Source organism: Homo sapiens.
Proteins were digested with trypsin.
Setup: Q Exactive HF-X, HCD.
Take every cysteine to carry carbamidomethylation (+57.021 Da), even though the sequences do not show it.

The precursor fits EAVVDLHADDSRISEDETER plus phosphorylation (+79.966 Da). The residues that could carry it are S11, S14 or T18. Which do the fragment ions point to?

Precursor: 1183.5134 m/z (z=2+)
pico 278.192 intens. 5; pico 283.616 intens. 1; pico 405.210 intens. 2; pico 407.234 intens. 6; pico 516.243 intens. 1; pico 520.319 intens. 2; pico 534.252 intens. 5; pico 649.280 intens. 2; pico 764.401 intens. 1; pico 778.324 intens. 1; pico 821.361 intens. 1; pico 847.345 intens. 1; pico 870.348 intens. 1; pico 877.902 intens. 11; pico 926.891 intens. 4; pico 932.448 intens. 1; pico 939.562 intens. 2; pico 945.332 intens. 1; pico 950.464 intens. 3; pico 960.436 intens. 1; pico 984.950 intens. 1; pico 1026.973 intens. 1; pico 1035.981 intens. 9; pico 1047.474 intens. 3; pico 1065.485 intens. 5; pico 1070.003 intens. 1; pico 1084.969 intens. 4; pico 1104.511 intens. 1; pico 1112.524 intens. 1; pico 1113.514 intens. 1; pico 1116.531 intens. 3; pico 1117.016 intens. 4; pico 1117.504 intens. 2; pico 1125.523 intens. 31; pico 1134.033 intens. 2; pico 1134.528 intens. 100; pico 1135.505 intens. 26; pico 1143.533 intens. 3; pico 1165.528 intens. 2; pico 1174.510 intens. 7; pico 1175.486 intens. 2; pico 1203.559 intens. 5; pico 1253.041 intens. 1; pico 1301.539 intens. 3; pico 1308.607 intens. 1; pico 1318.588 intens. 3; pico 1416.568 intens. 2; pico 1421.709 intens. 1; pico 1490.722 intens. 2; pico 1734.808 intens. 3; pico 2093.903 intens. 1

S14 fits y7 at 945.332, b12 at 1308.607 and b13 at 1421.709; the alternative, S11, fails to. y3 at 405.210, y4 at 534.252 and y5 at 649.280: consistent with S14, not with T18. EAVVDLHADDSRIS(ph)EDETER, modified at S14.

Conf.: firm
Assignments: 405.210 -> y3, 516.243 -> y4-18, 534.252 -> y4, 649.280 -> y5, 764.401 -> b7, 778.324 -> y6, 821.361 -> y14-98(2+), 847.345 -> y7-98, 870.348 -> y14(2+), 877.902 -> y15-98(2+), 926.891 -> y15(2+), 932.448 -> b9-18, 945.332 -> y7, 950.464 -> b9, 960.436 -> y8-98, 984.950 -> y17-98(2+), 1047.474 -> b10-18, 1065.485 -> b10, 1070.003 -> y19-98(2+), 1116.531 -> y9-98, 1134.528 -> precursor-98(2+), 1174.510 -> precursor-18(2+), 1203.559 -> y10-98, 1301.539 -> y10, 1308.607 -> b12, 1318.588 -> y11-98, 1416.568 -> y11, 1421.709 -> b13, 1490.722 -> b14-98, 1734.808 -> b16-98